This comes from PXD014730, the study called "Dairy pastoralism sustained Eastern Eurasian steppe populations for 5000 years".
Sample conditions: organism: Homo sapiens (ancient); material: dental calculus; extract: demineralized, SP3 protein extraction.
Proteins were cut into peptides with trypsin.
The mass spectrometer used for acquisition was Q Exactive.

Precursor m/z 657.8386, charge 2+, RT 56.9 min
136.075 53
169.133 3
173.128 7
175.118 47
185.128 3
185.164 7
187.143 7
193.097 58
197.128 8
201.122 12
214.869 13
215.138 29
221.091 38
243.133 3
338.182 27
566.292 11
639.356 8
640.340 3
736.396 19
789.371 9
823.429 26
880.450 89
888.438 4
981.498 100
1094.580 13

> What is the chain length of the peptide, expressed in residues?
Peptide length = 12 residues.

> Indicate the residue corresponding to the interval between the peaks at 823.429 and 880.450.
The two peaks differ by 57.021; this matches glycine (G), residue mass 57.021.

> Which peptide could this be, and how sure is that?
GYLTGSGLVEYR
Probability: 0.99

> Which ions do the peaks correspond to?
136.075 -> imm. Y | 175.118 -> y1 | 187.143 -> internal-LT-CO | 193.097 -> a2 | 197.128 -> internal-LT-H2O | 215.138 -> internal-LT | 221.091 -> b2 | 338.182 -> y2 | 566.292 -> y4 | 736.396 -> y6 | 823.429 -> y7 | 880.450 -> y8 | 981.498 -> y9 | 1094.580 -> y10

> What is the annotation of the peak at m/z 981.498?
m/z 981.498, ion y9, the last 9 residues (TGSGLVEYR), charge 1+.

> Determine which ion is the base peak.
At m/z 981.498 the ion is y9, which denotes the last 9 residues (TGSGLVEYR), charge 1+.

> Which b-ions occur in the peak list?
b2.

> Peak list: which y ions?
y1, y2, y4, y6, y7, y8, y9 and y10.